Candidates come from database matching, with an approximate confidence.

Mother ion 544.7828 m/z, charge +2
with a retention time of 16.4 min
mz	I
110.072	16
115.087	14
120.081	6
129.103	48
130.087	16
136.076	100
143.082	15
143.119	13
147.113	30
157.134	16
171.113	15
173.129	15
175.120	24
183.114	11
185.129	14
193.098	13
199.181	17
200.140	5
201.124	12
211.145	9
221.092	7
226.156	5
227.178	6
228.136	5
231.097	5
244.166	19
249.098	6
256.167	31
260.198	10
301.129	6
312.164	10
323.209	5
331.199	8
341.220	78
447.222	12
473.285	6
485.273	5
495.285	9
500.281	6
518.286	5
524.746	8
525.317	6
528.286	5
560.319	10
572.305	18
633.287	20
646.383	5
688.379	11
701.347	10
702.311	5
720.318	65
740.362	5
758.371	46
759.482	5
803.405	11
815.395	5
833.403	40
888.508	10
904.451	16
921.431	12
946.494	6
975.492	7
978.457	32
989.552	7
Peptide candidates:
1. AAILSGEGNEK	99%
Modified residues: none
Elemental formula: C45H77N13O18
Share of listed intensity explained: 30%
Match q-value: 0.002
Peptide ends: one end was not made by the enzyme
Stretches of unproven order: G6-E7, G8-E10
Peak labels: y7 (720.32), y1-18 (129.10), y8 (833.40), b3 (256.17), y1 (147.11), y6 (633.29), y1-17 (130.09), b2 (143.08), a2 (115.09), y4 (447.22), y9 (946.49), y7-18 (702.31), y8-18 (815.40)

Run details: Digestion was done with trypsin. Fragmentation method: HCD.